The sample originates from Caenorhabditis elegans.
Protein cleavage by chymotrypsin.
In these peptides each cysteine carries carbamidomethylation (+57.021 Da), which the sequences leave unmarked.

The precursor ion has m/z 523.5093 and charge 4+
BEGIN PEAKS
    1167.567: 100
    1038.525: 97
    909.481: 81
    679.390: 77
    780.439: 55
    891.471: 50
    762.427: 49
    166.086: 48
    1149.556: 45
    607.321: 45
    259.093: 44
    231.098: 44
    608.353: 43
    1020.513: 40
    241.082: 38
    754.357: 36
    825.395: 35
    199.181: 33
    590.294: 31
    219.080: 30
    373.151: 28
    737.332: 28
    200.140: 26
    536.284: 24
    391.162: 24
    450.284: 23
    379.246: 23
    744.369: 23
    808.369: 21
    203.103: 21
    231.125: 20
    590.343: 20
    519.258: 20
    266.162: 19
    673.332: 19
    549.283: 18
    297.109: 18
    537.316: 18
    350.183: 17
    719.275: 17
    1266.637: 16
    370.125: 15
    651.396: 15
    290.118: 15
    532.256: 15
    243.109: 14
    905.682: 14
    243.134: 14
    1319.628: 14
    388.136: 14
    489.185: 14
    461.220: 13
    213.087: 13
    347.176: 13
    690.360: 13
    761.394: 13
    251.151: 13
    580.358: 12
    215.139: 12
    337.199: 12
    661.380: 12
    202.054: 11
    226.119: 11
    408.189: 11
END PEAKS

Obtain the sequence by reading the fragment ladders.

Precursor at m/z 523.5093 and 4+, hence neutral mass 2090.008 Da.

From the C-terminus, the y series, with water plus one proton (19.018) as its origin:
y1 166.086: +147.068 = F
y3 408.189: +242.103 = a gap that may be N + Q (this step gives no order)
y4 536.284: +128.095 = K
y5 607.321: +71.037 = A
y6 754.357: +147.036 = M(+15.99)
y7 825.395: +71.038 = A
From the final y ion to the full peptide (MH+): 1265.62 = an unresolved gap

b ions in order from the N-terminus, measured from a proton (1.007):
b2 266.162: +265.155 = a gap that may be H + K (this step gives no order)
b3 379.246: +113.084 = L/I
b4 450.284: +71.038 = A
b5 537.316: +87.032 = S
b6 608.353: +71.037 = A
b7 679.390: +71.037 = A
b8 780.439: +101.049 = T
b9 909.481: +129.042 = E
b10 1038.525: +129.044 = E
b11 1167.567: +129.042 = E
b12 1266.637: +99.070 = V

Reading, N- to C-terminus: [265.155 Da]LASAATEEEVAM(ox)AK[242.103 Da]F (unresolved stretches are given as masses). L stands for leucine or isoleucine, which have the same mass.

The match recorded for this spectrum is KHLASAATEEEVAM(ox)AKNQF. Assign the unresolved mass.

265.155 = KH (calculated 265.154)
242.103 = NQ (calculated 242.102)
Its calculated mass is 2090.010 Da, and the precursor gives 2090.008.

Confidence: 99%
Ions assigned: 1167.567 b(11), 1038.525 b(10), 909.481 b(9), 679.390 b(7), 780.439 b(8), 891.471 b(9)-H2O, 762.427 b(8)-H2O, 166.086 y(1), 1149.556 b(11)-H2O, 607.321 y(5), 259.093 int(EE), 231.098 int(TE), 608.353 b(6), 1020.513 b(10)-H2O, 241.082 int(EE-H2O), 754.357 y(6), 825.395 y(7), 590.294 y(5)-NH3, 219.080 int(AM(ox)), 737.332 y(6)-NH3, 200.140 int(AK), 536.284 y(4), 391.162 y(3)-NH3, 450.284 b(4), 379.246 b(3), 808.369 y(7)-NH3, 203.103 int(TE-CO), 590.343 b(6)-H2O, 519.258 b(15)³⁺, 266.162 b(2), 537.316 b(5), 1266.637 b(12), 370.125 int(EEE-H2O), 651.396 a(7), 290.118 int(AM(ox)A), 243.109 int(NQ), 388.136 int(EEE), 489.185 int(TEEE), 461.220 int(M(ox)AKN), 213.087 int(TE-H2O), 347.176 int(M(ox)AK), 690.360 y(6)-CH4SO, 761.394 y(7)-CH4SO, 251.151 int(HL), 580.358 a(6), 661.380 b(7)-H2O, 408.189 y(3)